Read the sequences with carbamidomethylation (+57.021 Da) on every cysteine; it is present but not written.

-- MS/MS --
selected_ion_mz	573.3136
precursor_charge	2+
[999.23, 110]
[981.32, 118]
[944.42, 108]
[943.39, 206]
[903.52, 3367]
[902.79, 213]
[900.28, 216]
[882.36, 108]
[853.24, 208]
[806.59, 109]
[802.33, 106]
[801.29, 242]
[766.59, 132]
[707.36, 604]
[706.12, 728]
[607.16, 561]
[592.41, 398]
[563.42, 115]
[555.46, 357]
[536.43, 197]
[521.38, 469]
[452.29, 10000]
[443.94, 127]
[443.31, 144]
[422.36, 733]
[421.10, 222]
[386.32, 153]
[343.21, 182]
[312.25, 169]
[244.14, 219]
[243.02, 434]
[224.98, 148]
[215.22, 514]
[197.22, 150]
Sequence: EIPVDAVFQK
Chance of being right: 99%
Other candidates: none
Modifications: none
Intensity explained: 72%
Backbone bonds with an ion: 4 of 9
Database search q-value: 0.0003
Interpreted peaks:
215.22 a2
312.25 a3
422.36 y3
452.29 y8²⁺
521.38 y4
592.41 y5
903.52 y8

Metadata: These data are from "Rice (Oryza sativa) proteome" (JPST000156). The specimen is from Oryza sativa. The sample: material: undifferentiated cultured cells; extract: tryptic digest. Proteins were cut into peptides with trypsin. Measurements were performed with LTQ Orbitrap as the instrument. Fragment masses are of low resolution, good to about 0.5 m/z.